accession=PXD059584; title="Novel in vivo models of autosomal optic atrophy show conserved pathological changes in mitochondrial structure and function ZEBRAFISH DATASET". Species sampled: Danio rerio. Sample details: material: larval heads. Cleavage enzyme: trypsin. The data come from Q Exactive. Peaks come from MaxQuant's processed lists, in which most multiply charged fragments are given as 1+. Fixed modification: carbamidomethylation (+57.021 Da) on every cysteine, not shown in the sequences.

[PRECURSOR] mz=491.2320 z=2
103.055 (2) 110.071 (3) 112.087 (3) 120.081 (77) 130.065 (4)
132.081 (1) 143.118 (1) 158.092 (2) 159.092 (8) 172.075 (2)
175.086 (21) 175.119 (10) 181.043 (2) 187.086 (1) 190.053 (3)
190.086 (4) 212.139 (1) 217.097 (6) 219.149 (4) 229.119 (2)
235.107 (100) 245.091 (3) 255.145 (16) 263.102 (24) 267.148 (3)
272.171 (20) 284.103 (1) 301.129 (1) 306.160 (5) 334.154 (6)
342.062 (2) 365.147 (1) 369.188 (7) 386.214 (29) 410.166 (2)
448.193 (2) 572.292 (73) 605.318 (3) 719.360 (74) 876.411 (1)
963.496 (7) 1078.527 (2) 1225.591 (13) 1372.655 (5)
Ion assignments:
112.087  immonium R-NH3
120.081  immonium F
158.092  y1-NH3
159.092  immonium W
175.119  y1
235.107  a2
245.091  b2-H2O
255.145  y2-NH3
263.102  b2
272.171  y2
301.129  internal-WN
306.160  internal-FW-CO
334.154  internal-FW
369.188  y3-NH3
386.214  y3
410.166  b3
572.292  y4
719.360  y5
First choice: DFFWNPR
Estimated probability: 99%
Modifications: none; Calculated mass: 980.4505 Da; Mass error: -1.0 ppm; Species: Danio rerio; Precursor neutral mass: 980.449 Da; Order taken from the database: D1-F2